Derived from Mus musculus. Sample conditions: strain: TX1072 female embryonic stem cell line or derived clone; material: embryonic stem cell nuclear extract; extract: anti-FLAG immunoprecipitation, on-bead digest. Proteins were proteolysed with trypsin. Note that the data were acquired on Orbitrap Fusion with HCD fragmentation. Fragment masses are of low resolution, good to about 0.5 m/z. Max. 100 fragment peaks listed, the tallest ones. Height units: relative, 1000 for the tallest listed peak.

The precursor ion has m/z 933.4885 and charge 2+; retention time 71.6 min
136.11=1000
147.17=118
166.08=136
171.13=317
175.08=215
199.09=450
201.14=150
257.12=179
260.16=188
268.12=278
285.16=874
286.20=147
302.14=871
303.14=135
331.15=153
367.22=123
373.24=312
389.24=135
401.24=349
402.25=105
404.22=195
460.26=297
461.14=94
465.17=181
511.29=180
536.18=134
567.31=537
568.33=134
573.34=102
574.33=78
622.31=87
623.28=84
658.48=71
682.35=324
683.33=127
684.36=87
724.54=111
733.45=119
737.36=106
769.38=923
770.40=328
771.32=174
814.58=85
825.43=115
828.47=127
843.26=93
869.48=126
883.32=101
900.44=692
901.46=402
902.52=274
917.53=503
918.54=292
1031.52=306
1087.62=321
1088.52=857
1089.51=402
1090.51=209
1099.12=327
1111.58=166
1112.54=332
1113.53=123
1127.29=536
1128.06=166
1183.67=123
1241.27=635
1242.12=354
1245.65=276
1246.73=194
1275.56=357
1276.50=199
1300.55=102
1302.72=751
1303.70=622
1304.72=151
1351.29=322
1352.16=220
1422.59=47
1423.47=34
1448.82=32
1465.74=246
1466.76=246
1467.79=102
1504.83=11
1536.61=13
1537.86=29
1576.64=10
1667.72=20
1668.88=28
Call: VVCVYGGTGISEQIAELK
Chance of being right: 99%
Calculated monoisotopic mass: 1864.9605 Da; Matched intensity: 41%; Cleavages seen: 12 of 17; From protein: Probable ATP-dependent RNA helicase DDX46 (Ddx46, Q569Z5); Protein positions: 476-493; Stretches of unproven order: G7-T8, G9-I10, S11-Q13
Ions assigned: [(136.11, "immonium Y"), (147.17, "y1"), (171.13, "a2"), (199.09, "b2"), (260.16, "y2"), (302.14, "b3"), (373.24, "a4"), (389.24, "y3"), (401.24, "b4"), (402.25, "b4 iso1"), (460.26, "y4"), (461.14, "y4 iso1"), (573.34, "y5"), (724.54, "y14-H2O 2+"), (733.45, "y14 2+"), (825.43, "y16-H2O 2+"), (900.44, "y8-NH3"), (901.46, "y8-NH3 iso1"), (917.53, "y8"), (918.54, "y8 iso1"), (1087.62, "y10"), (1245.65, "y12"), (1246.73, "y12 iso1"), (1302.72, "y13"), (1303.70, "y13 iso1"), (1448.82, "y14-NH3"), (1465.74, "y14"), (1466.76, "y14 iso1"), (1667.72, "y16")]